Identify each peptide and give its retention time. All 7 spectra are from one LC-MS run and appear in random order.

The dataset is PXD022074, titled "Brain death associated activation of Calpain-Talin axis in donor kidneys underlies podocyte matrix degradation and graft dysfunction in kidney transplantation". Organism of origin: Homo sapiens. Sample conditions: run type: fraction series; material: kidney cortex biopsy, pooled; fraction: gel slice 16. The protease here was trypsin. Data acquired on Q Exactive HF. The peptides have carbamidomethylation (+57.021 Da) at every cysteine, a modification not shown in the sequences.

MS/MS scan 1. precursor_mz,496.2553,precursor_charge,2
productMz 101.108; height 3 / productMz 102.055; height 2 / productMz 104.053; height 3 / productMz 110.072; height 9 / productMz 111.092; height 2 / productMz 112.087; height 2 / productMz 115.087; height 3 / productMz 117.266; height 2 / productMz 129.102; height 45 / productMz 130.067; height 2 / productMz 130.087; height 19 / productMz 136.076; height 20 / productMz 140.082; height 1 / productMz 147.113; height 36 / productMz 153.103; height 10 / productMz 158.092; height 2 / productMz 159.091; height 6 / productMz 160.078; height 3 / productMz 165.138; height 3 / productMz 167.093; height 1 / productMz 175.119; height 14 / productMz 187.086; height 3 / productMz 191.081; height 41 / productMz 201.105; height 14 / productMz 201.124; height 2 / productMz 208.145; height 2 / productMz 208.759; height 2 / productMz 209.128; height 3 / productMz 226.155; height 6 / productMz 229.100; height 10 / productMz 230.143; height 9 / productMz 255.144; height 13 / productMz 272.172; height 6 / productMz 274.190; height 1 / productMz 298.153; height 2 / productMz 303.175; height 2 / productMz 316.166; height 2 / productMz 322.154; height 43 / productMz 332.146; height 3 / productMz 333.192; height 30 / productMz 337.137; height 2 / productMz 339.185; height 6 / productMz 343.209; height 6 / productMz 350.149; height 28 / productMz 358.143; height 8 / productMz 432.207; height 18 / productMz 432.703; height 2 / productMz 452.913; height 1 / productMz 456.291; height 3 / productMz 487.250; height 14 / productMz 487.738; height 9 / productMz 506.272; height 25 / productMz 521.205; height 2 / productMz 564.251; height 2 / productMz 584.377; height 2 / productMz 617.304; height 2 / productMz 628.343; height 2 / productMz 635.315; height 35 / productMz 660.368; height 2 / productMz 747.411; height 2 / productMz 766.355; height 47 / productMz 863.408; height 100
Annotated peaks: a1 101.108, imm E 102.055, imm M 104.053, imm R-17 112.087, imm Y 136.076, y1-17 158.092, y1 175.119, internal-PM-28 201.105, b2-18 208.145, b2-17 209.128, b2 226.155, internal-PM 229.100, y2-17 255.144, y2 272.172, b3-18 339.185, y3 343.209, internal-PME 358.143, y7^2 432.207, prec-18^2 487.250, prec-17^2 487.738, y4 506.272, internal-PMEY 521.205, y5-18 617.304, y5 635.315, y6 766.355, y7 863.408
Assignment: KPMEYAPR
Est. probability: 0.99
Also possible: nothing close
RT: 24.0 min

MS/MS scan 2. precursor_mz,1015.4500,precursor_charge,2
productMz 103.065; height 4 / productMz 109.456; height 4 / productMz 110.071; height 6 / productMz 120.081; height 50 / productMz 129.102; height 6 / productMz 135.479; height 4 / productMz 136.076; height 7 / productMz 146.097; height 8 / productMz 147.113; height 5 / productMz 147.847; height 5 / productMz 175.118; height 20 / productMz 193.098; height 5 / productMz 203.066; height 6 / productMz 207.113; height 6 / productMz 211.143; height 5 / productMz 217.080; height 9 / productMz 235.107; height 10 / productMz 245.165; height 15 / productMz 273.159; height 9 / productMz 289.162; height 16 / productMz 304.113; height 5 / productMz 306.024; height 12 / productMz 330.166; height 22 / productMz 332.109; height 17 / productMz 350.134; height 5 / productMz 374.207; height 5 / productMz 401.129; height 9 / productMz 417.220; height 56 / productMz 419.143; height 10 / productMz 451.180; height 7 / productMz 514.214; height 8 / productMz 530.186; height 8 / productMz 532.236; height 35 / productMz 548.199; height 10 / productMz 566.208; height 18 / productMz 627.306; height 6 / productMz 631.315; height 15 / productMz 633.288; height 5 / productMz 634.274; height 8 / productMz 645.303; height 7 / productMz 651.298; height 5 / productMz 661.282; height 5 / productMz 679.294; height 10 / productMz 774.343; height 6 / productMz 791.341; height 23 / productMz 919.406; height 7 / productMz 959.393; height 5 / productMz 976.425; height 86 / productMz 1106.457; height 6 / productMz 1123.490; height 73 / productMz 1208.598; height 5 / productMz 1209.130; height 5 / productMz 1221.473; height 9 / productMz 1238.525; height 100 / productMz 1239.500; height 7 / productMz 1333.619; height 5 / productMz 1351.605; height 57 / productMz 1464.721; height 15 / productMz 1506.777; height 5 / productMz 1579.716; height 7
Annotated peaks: imm F 120.081, y1 175.118, internal-SD 203.066, a2 207.113, internal-DT 217.080, b2 235.107, y2 289.162, internal-SDT 304.113, internal-TDL 330.166, internal-DTD 332.109, b3 350.134, y3 417.220, internal-SDTD 419.143, b4 451.180, b5-18 548.199, b5 566.208, y5 631.315, a6 651.298, b6-18 661.282, b6 679.294, y6 791.341, y7 919.406, y8-17 959.393, y8 976.425, y9-17 1106.457, y9 1123.490, y10 1238.525, y11 1351.605, y13 1579.716
Assignment: FSDTDLLDFGQCVDQNR
Est. probability: 0.99
Also possible: nothing close
RT: 63.7 min

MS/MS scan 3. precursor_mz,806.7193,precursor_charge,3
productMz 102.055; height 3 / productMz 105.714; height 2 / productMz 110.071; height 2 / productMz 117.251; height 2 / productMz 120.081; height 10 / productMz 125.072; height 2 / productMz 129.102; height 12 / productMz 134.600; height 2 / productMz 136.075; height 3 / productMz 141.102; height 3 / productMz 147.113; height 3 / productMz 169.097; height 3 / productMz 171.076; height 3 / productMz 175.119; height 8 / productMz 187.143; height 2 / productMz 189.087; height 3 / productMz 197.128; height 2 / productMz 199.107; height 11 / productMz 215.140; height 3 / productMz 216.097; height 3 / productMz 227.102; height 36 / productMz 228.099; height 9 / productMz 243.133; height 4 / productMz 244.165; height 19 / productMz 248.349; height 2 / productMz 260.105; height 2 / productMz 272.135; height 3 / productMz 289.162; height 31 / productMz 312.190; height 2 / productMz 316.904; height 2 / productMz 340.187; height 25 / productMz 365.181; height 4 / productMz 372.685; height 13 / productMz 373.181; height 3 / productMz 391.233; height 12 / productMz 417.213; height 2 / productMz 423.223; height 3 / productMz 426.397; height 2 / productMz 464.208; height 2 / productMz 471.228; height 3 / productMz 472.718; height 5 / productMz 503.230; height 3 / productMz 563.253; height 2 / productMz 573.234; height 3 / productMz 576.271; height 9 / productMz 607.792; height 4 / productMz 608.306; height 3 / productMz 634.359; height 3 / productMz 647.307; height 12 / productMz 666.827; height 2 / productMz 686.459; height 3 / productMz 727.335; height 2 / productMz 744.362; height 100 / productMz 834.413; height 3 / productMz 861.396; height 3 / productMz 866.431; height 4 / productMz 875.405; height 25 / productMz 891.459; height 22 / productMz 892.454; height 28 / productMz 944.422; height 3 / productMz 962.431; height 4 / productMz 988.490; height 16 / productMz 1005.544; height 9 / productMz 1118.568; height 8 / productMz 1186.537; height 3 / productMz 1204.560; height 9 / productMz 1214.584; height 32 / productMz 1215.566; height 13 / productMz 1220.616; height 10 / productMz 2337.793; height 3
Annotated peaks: imm E 102.055, internal-PA-28 141.102, internal-PA 169.097, y1 175.119, internal-LT-28 187.143, internal-LT-18 197.128, internal-EP-28 199.107, internal-LT 215.140, internal-EP 227.102, internal-LE 243.133, b2 260.105, y2-17 272.135, y2 289.162, internal-LEP 340.187, y7^2 372.685, internal-PEIM 471.228, b8-18^2 472.718, b4 503.230, y5 576.271, y11^2 607.792, y6 647.307, y7-17 727.335, y7 744.362, b7 861.396, y8 875.405, b8-18 944.422, b8 962.431, y9 988.490, b10-18 1186.537, b10 1204.560, y11 1214.584
Assignment: VCKDMNLTLEPEIMPAATDNR
Est. probability: 0.99
Also possible: nothing close
RT: 52.3 min

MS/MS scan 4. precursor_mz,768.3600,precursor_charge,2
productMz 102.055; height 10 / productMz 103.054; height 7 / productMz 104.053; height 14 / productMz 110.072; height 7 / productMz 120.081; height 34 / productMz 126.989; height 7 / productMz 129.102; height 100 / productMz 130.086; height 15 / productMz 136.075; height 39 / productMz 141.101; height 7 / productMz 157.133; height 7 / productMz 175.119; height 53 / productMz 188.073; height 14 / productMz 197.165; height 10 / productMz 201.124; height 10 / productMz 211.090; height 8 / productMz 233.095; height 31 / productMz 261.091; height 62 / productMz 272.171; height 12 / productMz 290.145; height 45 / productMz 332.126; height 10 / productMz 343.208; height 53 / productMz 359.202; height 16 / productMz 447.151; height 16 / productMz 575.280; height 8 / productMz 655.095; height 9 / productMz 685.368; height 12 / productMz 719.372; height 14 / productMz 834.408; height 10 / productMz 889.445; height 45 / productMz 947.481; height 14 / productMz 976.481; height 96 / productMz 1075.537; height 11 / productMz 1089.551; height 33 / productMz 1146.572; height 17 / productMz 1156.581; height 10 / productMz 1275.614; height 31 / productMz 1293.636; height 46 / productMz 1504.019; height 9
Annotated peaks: imm E 102.055, imm M 104.053, imm F 120.081, y1 175.119, internal-LS 201.124, a2 233.095, b2 261.091, y2 272.171, b3 332.126, y3 343.208, b4 447.151, y6 685.368, y8 889.445, y9 976.481, y10 1089.551, y12 1275.614
Assignment: MEADLSGFNIDAPR
Est. probability: 0.99
Also possible: nothing close
RT: 55.2 min

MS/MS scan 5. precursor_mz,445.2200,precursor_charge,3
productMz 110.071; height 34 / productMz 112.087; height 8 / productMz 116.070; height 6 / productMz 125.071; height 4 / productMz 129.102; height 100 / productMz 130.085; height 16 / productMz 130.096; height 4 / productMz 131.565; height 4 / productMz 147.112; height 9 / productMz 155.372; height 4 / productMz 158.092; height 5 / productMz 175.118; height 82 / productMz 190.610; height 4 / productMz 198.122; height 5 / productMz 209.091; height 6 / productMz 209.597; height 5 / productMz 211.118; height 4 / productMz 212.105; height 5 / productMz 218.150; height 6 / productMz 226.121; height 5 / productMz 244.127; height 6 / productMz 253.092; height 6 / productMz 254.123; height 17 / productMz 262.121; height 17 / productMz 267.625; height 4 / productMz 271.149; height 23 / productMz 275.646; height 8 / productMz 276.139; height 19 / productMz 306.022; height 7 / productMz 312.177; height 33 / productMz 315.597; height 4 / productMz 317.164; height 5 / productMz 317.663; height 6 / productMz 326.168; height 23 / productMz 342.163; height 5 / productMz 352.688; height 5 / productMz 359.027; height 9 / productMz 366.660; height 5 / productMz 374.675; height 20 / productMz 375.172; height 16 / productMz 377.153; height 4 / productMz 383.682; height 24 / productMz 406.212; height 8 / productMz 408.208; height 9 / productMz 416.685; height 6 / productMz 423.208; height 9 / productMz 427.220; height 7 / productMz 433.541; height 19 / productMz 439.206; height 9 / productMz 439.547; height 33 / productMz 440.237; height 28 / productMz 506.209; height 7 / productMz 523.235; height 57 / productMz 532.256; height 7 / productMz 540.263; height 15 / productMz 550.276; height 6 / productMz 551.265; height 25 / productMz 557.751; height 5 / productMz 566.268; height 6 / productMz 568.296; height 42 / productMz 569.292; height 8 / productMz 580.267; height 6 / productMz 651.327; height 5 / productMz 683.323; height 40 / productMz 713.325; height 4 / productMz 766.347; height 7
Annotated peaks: imm H 110.071, imm R-17 112.087, y1-17 158.092, y1 175.118, y3-17^2 212.105, internal-DK 244.127, internal-HD 253.092, b2-17 254.123, b4^2 262.121, b2 271.149, y4-17^2 276.139, y2 312.177, b5-18^2 317.164, b5-17^2 317.663, b5^2 326.168, y5^2 342.163, b6-18^2 374.675, b6-17^2 375.172, b6^2 383.682, y6^2 406.212, b3 408.208, y3-17 423.208, b7-17^2 439.206, prec-17^3 439.547, y3 440.237, b4-17 506.209, b4 523.235, y8^2 532.256, y4-17 551.265, y4 568.296, b9^2 580.267, b5 651.327, y5 683.323, b6 766.347
Assignment: NRHDKDQQHR
Est. probability: 0.99
Also possible: nothing close
RT: 17.3 min

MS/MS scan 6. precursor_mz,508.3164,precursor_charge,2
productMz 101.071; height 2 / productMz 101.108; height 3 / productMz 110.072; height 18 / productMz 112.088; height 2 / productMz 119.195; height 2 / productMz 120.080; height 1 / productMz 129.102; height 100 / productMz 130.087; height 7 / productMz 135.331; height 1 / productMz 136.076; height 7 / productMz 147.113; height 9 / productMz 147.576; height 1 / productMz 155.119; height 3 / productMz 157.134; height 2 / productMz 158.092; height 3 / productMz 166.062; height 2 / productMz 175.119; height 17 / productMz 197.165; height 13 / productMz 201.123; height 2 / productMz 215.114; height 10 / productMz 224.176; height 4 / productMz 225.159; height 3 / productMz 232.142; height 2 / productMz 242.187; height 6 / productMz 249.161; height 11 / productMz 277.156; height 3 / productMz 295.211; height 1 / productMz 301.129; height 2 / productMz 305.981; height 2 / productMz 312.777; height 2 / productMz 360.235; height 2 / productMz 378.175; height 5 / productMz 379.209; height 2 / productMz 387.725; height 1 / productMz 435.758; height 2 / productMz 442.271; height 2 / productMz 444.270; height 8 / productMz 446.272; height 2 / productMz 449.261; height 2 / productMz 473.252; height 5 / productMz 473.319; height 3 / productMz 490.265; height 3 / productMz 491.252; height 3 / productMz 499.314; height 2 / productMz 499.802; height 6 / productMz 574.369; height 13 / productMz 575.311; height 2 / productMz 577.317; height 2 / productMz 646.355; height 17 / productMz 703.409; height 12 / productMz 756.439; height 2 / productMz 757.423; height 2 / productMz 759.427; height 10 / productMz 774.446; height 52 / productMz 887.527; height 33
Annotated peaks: a1 101.108, imm R-17 112.088, y1-18 129.102, y1-17 130.087, y1 147.113, b2-18 224.176, b2-17 225.159, b2 242.187, b3-18 295.211, y3 360.235, y7-17^2 379.209, y7^2 387.725, y8-17^2 435.758, b4 442.271, y8^2 444.270, y4 473.319, prec-18^2 499.314, prec-17^2 499.802, y5 574.369, y6 703.409, y7-18 756.439, y7-17 757.423, y7 774.446, y8 887.527
Assignment: KLAETLGRK
Est. probability: 0.99
Also possible: nothing close
RT: 22.2 min

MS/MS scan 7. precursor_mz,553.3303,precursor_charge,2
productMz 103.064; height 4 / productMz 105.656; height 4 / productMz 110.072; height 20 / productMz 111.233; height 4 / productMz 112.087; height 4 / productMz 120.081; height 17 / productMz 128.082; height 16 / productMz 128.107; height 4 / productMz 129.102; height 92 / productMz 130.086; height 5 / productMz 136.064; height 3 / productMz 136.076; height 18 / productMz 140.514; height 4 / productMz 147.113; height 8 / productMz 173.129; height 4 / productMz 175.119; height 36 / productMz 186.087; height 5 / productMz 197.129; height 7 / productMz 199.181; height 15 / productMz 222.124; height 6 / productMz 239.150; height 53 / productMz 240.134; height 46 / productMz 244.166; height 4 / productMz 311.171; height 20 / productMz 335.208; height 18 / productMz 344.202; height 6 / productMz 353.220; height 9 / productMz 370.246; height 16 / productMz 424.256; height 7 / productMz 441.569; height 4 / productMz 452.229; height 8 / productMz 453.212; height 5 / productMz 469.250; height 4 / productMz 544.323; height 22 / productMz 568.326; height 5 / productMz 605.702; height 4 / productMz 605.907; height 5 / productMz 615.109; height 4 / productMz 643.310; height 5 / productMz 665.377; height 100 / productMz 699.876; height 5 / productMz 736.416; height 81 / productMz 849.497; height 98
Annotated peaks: imm R-17 112.087, imm F 120.081, y1 175.119, internal-PV 197.129, b2-18 239.150, b2-17 240.134, b3-17 353.220, b3 370.246, b4-17 424.256, y3-17 452.229, y3 469.250, prec-18^2 544.323, y4 568.326, y5 665.377, y6 736.416, y7 849.497
Assignment: QKIAPVFFR
Est. probability: 0.99
Also possible: nothing close
RT: 41.2 min